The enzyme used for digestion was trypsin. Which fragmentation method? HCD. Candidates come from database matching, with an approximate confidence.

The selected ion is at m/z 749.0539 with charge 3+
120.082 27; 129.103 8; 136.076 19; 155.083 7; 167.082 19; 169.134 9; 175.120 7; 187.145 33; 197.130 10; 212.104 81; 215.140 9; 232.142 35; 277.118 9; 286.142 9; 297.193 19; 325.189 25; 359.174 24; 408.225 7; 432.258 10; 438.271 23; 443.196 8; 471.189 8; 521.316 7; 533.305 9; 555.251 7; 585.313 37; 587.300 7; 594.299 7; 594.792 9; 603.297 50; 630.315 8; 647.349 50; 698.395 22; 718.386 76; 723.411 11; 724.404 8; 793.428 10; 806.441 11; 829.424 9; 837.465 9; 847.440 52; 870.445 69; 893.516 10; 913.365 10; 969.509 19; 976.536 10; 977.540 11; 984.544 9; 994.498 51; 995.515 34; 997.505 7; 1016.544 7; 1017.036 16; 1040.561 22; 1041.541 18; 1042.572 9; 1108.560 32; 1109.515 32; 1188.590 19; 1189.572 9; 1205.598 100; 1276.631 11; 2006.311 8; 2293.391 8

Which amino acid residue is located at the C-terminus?
That is arginine (R).

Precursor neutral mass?
2244.140 Da, found by subtracting 1.00728 from the m/z and multiplying the difference by 3.

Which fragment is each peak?
- 175.120: y1 +R
- 232.142: y2 +G
- 432.258: y4 +TV
- 533.305: y5 +T
- 647.349: y6 +N
- 718.386: y7 +A
- 847.440: y8 +E
- 994.498: y9 +F
- 1108.560: y10 +N
- 1205.598: y11 +P
- 603.297: y11++
- 1276.631: y12 +A
- 585.313: b6
- 698.395: b7 +L
- 870.445: b9 +GD
- 969.509: b10 +V
- 1040.561: b11 +A
- 630.315: y6-NH3
- 829.424: y8-H2O
- 1188.590: y11-NH3
- 594.299: y11-H2O++
- 594.792: y11-NH3++
- 408.225: b5-CH4SO
- 806.441: b9-CH4SO
- 155.083: internal PG
- 212.104: internal PN
- 277.118: internal FE
- 286.142: internal LGD
- 325.189: internal PGGL
- 359.174: internal PNF
- 438.271: internal PGGLL
- 120.082: immonium F

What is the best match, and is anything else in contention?
M[Oxidation]PGGLLLGDVAPNFEANTTVGR (high)

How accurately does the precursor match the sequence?
The error is +8.5 ppm, given a calculated m/z of 749.0476.